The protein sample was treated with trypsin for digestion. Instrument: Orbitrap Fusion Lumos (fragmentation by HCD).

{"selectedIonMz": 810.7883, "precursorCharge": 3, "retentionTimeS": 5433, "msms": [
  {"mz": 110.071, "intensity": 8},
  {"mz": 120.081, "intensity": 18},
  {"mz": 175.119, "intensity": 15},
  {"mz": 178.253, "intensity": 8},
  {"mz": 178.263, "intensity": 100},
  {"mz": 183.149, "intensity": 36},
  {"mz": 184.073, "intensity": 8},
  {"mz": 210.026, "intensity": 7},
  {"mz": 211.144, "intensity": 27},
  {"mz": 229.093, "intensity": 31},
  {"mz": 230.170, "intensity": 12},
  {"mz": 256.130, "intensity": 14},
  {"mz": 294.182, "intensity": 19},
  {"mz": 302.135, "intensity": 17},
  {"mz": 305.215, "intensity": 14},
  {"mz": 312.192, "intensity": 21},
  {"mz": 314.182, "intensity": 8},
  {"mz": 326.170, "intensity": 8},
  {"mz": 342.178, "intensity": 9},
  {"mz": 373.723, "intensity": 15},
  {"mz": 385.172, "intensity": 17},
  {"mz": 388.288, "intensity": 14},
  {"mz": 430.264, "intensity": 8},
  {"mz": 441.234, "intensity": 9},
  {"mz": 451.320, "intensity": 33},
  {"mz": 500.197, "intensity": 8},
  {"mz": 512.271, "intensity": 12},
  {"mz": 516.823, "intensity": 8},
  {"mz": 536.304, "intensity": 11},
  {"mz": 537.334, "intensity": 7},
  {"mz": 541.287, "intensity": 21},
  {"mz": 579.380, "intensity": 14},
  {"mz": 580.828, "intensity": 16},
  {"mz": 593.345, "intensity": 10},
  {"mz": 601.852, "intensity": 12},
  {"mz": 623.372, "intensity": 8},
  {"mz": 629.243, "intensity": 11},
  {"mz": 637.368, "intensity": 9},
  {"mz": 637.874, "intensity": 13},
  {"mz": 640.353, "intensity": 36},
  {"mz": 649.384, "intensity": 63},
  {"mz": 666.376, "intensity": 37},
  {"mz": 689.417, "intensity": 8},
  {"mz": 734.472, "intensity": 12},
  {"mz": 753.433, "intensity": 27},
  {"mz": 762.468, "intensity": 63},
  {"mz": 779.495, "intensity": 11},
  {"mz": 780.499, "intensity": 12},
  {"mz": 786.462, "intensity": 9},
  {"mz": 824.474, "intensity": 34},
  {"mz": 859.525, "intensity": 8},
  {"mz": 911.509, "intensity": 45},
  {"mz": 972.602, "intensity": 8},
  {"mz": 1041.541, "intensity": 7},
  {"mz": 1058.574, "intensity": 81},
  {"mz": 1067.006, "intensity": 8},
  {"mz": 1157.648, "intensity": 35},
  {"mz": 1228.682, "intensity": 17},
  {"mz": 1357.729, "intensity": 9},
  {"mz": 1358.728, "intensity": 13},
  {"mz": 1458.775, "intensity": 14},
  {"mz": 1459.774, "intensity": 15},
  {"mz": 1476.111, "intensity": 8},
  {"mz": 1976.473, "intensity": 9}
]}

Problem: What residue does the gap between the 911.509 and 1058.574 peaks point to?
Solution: The difference is 147.065, which corresponds to phenylalanine (F), residue mass 147.068.

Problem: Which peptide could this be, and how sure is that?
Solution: TK[+304.2071]DLPITEAVFSALVTGHAR, probability 0.90

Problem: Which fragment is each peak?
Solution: [(110.07, "H immonium"), (120.08, "F immonium"), (175.12, "y1+"), (183.15, "int LP-CO"), (211.14, "int LP"), (294.18, "int PIT-H2O"), (302.14, "int TEA"), (305.22, "whole tag"), (312.19, "int PIT"), (326.17, "int DLP"), (430.26, "b5++"), (441.23, "int PITE"), (512.27, "int PITEA"), (537.33, "b7++"), (541.29, "y5+"), (593.35, "b8-NH3++"), (601.85, "b8++"), (637.37, "b9++"), (637.87, "b9++ isotope"), (640.35, "y6+"), (649.38, "b3+"), (734.47, "a4+"), (753.43, "y7+"), (762.47, "b4+"), (824.47, "y8+"), (859.53, "b5+"), (911.51, "y9+"), (972.60, "b6+"), (1041.54, "y10-NH3+"), (1058.57, "y10+"), (1157.65, "y11+"), (1228.68, "y12+"), (1357.73, "y13+"), (1358.73, "y13+ isotope"), (1458.78, "y14+"), (1459.77, "y14+ isotope")]

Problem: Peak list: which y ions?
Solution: y1, y5, y6, y7, y8, y9, y10, y11, y12, y13 and y14.